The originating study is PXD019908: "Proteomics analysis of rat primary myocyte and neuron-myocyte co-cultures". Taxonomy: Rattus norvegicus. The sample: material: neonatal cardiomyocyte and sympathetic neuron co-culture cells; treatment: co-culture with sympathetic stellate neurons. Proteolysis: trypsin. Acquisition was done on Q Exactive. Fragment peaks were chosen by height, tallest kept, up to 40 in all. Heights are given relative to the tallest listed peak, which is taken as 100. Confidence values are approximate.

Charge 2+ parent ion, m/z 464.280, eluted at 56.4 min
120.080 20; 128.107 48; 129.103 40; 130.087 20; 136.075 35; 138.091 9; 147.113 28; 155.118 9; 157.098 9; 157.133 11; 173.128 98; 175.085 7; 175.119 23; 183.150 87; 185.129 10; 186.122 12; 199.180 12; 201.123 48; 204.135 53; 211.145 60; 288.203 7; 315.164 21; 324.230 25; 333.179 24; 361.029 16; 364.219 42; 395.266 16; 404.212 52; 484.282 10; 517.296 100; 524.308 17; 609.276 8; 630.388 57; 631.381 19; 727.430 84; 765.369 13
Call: VTPLLAEGK
Assignment confidence: 99%
Modifications: none
Chemical formula: C42H74N10O13
Calculated mass: 926.5437 Da
Explained intensity: 77%
Backbone bonds with an ion: 7 of 8
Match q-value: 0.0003
From protein: Erythrocyte membrane protein band 4.1-like 2 (Epb41l2, A0A0G2K162)
Species: Rattus norvegicus
Observed mass: 926.545 Da
Order taken from the database: V1-T2
Interpreted peaks: y1-H2O 129.103; y1-NH3 130.087; y1 147.113; int LA-CO 157.133; a2 173.128; int PL-CO 183.150; int LA 185.129; y2-H2O 186.122; b2 201.123; y2 204.135; int PL 211.145; y3-H2O 315.164; y3 333.179; y7²⁺ 364.219; int PLLA 395.266; y4 404.212; y5 517.296; int PLLAE 524.308; y6 630.388; y7 727.430